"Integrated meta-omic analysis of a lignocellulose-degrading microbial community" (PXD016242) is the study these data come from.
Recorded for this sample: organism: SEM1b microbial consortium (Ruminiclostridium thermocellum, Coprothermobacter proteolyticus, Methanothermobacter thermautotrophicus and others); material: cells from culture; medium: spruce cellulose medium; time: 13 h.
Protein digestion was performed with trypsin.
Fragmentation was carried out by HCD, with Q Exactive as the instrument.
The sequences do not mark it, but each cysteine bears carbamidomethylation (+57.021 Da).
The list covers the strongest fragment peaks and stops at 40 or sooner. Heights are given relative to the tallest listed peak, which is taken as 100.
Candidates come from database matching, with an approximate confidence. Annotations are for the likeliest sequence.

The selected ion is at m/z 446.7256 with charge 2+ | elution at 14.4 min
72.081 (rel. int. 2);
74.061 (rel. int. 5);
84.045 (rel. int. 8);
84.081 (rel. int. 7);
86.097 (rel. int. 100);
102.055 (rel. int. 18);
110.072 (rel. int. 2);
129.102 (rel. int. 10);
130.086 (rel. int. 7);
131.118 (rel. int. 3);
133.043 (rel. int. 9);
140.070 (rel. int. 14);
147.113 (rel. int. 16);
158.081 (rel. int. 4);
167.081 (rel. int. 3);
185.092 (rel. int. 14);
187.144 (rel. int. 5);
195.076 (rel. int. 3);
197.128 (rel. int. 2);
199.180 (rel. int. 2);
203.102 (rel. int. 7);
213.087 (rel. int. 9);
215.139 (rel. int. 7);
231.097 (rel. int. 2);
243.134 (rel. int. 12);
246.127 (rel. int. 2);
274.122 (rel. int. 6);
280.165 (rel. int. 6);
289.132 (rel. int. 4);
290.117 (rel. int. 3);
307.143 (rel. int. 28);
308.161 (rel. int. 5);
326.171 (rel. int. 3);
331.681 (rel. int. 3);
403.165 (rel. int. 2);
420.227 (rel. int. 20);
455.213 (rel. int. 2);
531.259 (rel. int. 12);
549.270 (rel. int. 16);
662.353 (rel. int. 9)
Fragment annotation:
m/z 147.113: y1
m/z 307.143: y2
m/z 420.227: y3
m/z 549.270: y4
m/z 662.353: y5
m/z 331.681: y5++
m/z 231.097: b2
m/z 129.102: y1-H2O
m/z 130.086: y1-NH3
m/z 289.132: y2-H2O
m/z 290.117: y2-NH3
m/z 531.259: y4-H2O
m/z 213.087: b2-H2O
m/z 326.171: b3-H2O
m/z 455.213: b4-H2O
m/z 102.055: a1
m/z 203.102: a2
m/z 187.144: internal TL-CO
m/z 197.128: internal TL-H2O
m/z 215.139: internal TL
m/z 243.134: internal LE
m/z 246.127: internal LC-CO
m/z 274.122: internal LC
m/z 403.165: internal ELC
m/z 74.061: T immonium
m/z 84.045: E-H2O immonium
m/z 84.081: K-NH3 immonium
m/z 86.097: L/I immonium
m/z 133.043: C(cam) immonium
Best candidate: ETLELCK
ID confidence: confident
Theoretical neutral mass: 891.4372 Da
Error: -0.6 ppm
Backbone bonds with an ion: 5 of 6